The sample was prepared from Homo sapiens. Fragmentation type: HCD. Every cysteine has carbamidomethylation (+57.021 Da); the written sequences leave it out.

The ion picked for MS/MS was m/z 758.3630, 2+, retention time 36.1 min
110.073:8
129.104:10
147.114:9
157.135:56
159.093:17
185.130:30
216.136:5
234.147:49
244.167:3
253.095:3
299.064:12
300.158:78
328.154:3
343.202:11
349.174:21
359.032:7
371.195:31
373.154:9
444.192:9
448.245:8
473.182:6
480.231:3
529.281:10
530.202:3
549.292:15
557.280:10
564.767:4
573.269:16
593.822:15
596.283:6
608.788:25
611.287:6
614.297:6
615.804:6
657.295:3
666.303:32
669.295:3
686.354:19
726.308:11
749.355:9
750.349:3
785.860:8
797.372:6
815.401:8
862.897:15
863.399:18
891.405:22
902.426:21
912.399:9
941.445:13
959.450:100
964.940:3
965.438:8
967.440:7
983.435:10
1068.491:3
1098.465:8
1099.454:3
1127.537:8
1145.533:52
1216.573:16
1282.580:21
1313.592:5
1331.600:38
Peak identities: 959.450 (y9), 300.158 (b3), 157.135 (a2), 1145.533 (y10), 234.147 (y2), 1331.600 (y12), 666.303 (y12^2), 371.195 (b4), 185.130 (b2), 608.788 (y11^2), 1282.580 (b12), 902.426 (y8), 349.174 (y3), 686.354 (y6), 159.093 (imm W), 1216.573 (y11), 573.269 (y10^2), 549.292 (y5), 941.445 (y9-18), 343.202 (a4), 529.281 (a5), 129.104 (y1-18), 557.280 (b5), 147.114 (y1), 749.355 (parent-18^2), 373.154 (int(DAW)), 815.401 (y7), 110.073 (imm H), 448.245 (y4), 967.440 (b9), 596.283 (b6-18), 614.297 (b6), 216.136 (y2-18), 1313.592 (y12-18), 1068.491 (b10), 657.295 (y12-18^2), 480.231 (y9^2)
Sequences that fit:
1) AIDAWGSEHTVDSK, firm
Modified residues: none
Chemical formula: C65H98N18O24
Calculated monoisotopic mass: 1514.7001 Da
Error: +7.5 ppm
Explained intensity: 79%
Protein match: Carbonic anhydrase 5B, mitochondrial (CA5B, Q9Y2D0)
Measured neutral mass: 1514.711 Da
Order not fixed by the main ion series: A1-I2